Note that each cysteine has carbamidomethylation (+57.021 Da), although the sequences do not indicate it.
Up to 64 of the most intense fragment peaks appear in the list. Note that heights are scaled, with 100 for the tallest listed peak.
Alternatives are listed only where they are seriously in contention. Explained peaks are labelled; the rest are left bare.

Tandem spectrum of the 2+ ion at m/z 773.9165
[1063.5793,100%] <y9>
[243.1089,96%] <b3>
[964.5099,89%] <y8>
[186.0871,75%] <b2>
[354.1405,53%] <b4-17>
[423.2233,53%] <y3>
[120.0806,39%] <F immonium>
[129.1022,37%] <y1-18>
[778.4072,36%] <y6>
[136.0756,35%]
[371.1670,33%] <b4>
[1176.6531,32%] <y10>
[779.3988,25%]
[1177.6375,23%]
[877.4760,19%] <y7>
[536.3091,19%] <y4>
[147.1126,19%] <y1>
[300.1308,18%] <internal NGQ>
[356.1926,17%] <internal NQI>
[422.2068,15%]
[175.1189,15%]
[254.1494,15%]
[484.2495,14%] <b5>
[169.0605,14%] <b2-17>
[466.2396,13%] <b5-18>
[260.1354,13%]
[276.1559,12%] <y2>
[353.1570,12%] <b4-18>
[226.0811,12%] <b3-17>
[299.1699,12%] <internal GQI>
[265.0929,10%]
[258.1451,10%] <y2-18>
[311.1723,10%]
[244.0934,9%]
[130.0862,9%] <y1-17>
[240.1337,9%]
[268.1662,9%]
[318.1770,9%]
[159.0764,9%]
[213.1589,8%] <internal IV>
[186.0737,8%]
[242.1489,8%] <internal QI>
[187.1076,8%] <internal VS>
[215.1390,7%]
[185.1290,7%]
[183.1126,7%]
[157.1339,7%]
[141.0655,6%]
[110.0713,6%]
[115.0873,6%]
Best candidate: ANGQIVSVNQIFEK
Posterior probability: 0.99
Other candidates: none
PTMs: none | Molecular formula: C68H111N19O22 | Mass error: +2.2 ppm | Share of listed intensity explained: 77% | Cleavages seen: 11 of 13 | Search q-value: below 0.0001 | From protein: Large ribosomal subunit protein eL20 domain-containing protein (PANT1444_LOCUS13721, A0A7S0HMV8) | Organism: Phaeocystis antarctica | Measured neutral mass: 1545.818 Da | Order not shown by the fragments: A1-N2, N9-Q10

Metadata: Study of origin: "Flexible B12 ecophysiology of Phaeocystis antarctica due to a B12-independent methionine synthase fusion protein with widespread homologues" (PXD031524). Organism of origin: Phaeocystis antarctica. For digestion, trypsin was used. These spectra were measured on Q Exactive.